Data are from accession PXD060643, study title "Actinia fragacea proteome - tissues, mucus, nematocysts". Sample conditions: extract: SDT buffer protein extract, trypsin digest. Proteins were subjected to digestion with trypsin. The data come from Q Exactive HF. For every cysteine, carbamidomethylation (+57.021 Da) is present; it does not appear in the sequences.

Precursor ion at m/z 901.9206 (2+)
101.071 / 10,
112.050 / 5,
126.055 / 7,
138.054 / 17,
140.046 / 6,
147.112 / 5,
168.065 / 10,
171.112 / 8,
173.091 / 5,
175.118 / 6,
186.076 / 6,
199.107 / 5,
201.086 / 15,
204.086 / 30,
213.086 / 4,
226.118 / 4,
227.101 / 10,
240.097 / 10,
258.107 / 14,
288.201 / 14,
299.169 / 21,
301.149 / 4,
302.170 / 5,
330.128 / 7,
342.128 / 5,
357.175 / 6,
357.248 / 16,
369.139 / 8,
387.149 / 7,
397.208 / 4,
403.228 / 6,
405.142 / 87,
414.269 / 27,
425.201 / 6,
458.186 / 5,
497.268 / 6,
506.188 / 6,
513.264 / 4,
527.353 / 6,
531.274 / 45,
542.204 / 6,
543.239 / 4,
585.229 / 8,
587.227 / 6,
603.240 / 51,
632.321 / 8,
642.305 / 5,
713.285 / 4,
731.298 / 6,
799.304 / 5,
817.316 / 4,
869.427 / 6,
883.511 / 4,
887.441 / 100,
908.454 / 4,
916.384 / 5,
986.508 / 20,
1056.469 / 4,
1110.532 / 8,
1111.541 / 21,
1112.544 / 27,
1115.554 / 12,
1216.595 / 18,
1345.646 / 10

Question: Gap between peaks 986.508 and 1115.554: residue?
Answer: The distance between the peaks is 129.046, which fits the residue mass of glutamate (E), 129.043.

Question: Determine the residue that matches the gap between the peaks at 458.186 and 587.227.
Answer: Taking the difference yields 129.041, in agreement with glutamate (E), residue mass 129.043.

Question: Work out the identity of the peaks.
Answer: 887.441 y9, 531.274 y5, 986.508 y10, 1216.595 y12, 201.086 b2, 1115.554 y11, 1345.646 y13, 101.071 Q immonium, 369.139 internal-EEQ-H2O, 632.321 y6, 387.149 internal-EEQ, 330.128 b3, 869.427 y9-H2O, 587.227 b5, 357.175 internal-PSAT, 916.384 b8, 173.091 a2, 147.112 y1, 458.186 b4, 799.304 b7-H2O, 817.316 b7, 513.264 y5-H2O

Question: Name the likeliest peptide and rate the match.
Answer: AEEQETEVPSATPESAK - 0.99

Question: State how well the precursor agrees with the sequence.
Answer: Since the calculated m/z is 901.9182, the error works out to +2.7 ppm.

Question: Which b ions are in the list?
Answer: b2, b3, b4, b5, b7 and b8.

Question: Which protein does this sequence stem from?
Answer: AP-3 complex subunit delta (LOC116301682, A0A6P8IID1, Actinia tenebrosa), residues 926 to 942.